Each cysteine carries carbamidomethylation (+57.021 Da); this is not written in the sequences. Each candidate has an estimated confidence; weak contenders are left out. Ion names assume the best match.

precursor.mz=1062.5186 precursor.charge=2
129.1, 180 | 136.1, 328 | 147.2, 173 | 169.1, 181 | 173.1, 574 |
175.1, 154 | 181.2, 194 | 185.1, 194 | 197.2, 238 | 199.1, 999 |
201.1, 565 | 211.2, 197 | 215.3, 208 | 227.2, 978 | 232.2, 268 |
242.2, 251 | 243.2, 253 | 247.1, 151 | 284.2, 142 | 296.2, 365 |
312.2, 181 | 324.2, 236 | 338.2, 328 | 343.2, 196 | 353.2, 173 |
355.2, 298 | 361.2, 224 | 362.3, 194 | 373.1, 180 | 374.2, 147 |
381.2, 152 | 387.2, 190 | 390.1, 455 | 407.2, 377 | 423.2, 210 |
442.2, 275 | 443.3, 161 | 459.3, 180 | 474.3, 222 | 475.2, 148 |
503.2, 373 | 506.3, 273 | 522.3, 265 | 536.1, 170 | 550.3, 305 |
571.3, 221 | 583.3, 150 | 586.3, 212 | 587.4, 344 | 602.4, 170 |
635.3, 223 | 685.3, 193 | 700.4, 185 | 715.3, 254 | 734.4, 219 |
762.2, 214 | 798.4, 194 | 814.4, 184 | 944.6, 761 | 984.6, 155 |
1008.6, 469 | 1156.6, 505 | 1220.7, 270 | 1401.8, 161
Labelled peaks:
199.1: a2
227.2: b2
1008.6: y8
407.2: y3
136.1: Y immonium
338.2: b3-NH3
355.2: b3
506.3: y4
1220.7: y10
243.2: y2-NH3
242.2: y2-H2O
635.3: y5
798.4: y6
129.1: y1-H2O
147.2: y1
Ranking:
- LLQPEYCPDPLYEVM(ox)LK (prob. 99%)
Molecular formula: C97H150N20O29S2
Calculated mass: 2123.0319 Da
Precursor mass error: -4.4 ppm
Matched intensity: 32%
Protein: Hepatocyte growth factor receptor (MET, P08581)
Location: 1302-1318
Species: Homo sapiens
Observed mass: 2123.023 Da

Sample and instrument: Derived from Homo sapiens. Recorded for this sample: run type: fraction series; strain: HCCLM3; material: cultured cells; health: hepatocellular carcinoma; medium: DMEM with 10% fetal bovine serum; extract: whole-cell lysate tryptic peptides, high-pH reversed-phase fractionated; fraction: 5. Enzyme: trypsin. Mass spectrometer: Q Exactive HF. Fragmentation method: HCD. Low-resolution MS/MS; allow 0.5 m/z on fragment masses.